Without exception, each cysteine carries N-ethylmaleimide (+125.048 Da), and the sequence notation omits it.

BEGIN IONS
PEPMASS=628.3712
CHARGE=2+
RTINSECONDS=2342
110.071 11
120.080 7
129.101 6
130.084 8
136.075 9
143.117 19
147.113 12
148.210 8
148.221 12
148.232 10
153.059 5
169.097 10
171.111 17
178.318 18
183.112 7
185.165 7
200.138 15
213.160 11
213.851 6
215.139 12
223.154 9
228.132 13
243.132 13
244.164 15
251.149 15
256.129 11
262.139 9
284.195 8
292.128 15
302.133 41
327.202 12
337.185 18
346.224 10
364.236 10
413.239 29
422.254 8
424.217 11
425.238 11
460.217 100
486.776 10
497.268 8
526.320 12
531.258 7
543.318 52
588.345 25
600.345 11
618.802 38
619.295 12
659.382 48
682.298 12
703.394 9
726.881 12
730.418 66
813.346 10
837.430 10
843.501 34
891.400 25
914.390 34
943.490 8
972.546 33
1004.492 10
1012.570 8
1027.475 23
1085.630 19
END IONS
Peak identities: 147.113 is y1 +K | 244.164 is y2 +P | 588.345 is y5 +TSR | 659.382 is y6 +A | 730.418 is y7 +A | 843.501 is y8 +L | 422.254 is y8^2 | 972.546 is y9 +E | 486.776 is y9^2 | 1085.630 is y10 +I | 543.318 is y10^2 | 171.111 is b2 +AV | 284.195 is b3 +I | 413.239 is b4 +E | 526.320 is b5 +L | 1012.570 is b10 | 129.101 is y1-H2O | 130.084 is y1-NH3 | 143.117 is a2
Proposed sequence: AVIELAATSRPK, high
Monoisotopic mass: 1254.7296 Da
Cleavages seen: 8 of 11
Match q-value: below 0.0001
Observed mass: 1254.728 Da
Peptide ends: one end was not made by the enzyme

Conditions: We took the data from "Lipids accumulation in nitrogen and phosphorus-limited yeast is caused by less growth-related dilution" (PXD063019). Species in the dataset: Yarrowia lipolytica and Rhodotorula toruloides. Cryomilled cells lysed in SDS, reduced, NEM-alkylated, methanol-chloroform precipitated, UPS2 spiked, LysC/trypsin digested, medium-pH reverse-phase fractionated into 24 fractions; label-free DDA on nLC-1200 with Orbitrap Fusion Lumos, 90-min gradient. Sample details: strain: IFO0880; material: cells; method: label-free data-dependent acquisition, Orbitrap Fusion Lumos. Protein digestion was performed with trypsin. Fragmentation was carried out by HCD.